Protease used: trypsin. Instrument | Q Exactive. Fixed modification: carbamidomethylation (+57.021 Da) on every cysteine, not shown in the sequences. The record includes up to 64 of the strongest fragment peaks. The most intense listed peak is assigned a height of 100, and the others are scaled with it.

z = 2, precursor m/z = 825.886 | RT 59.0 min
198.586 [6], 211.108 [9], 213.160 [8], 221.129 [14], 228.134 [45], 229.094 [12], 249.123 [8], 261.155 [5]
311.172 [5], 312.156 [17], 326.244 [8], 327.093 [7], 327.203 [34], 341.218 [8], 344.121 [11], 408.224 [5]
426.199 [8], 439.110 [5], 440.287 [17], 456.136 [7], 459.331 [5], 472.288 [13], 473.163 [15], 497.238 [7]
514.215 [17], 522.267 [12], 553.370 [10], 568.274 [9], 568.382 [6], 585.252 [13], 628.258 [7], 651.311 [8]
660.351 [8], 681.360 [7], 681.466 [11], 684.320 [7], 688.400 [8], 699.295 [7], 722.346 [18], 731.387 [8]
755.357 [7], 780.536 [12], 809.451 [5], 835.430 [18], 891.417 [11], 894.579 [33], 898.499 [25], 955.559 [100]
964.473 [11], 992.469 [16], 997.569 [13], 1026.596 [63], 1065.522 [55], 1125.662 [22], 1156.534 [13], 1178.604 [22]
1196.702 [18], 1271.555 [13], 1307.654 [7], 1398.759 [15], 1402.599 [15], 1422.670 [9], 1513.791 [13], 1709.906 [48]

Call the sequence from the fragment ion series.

The precursor is at m/z 825.886, its charge is 2+, and its neutral mass is 1649.757 Da.

y ions, from the C-terminus, starting at water plus a proton (19.018):
y2 261.155: +242.137 = a gap (could be E + L/I, or K + N, in either order)
y3 408.224: +147.069 = F
y4 522.267: +114.043 = N
y5 651.311: +129.044 = E
y6 722.346: +71.035 = A
y7 835.430: +113.084 = L/I
y8 964.473: +129.043 = E
y9 1065.522: +101.049 = T
y10 1178.604: +113.082 = L/I
y11 1307.654: +129.050 = E
y12 1422.670: +115.016 = D
From the last y ion to the whole peptide (MH+): 228.09 = a gap (could be D + L/I, or E + V, or M + P, or N + N, in either order)

Beginning at a proton (1.007), read the b ions from the N-terminus:
b2 229.094: +228.087 = a gap (could be M + P, or N + N, in either order)
b3 344.121: +115.027 = D
b4 473.163: +129.042 = E

From these steps alone: <228.087>DELTELAENF<242.137>. Each L may be isoleucine.

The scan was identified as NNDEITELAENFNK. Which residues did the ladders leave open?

NN weighs 228.086, for the gap of 228.087.
NK weighs 242.138, for the gap of 242.137.
Peptide mass: 1649.753 Da (calculated).

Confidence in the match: 0.99
Peak labels: {"y2": 261.16, "y3": 408.22, "y4": 522.27, "y5": 651.31, "y6": 722.35, "y7": 835.43, "y8": 964.47, "y9": 1065.52, "y10": 1178.60, "y11": 1307.65, "y12": 1422.67, "b2": 229.09, "b3": 344.12, "b4": 473.16, "b3-NH3": 327.09, "b4-NH3": 456.14}
Likely interfering peptide: KVQVLIVNPVDSDAVAPAVNDAIK, charge 3, m/z 825.80; its peaks: b5 568.38, b6 681.47, b7 780.54, b8 894.58, y9 898.50, y10 997.57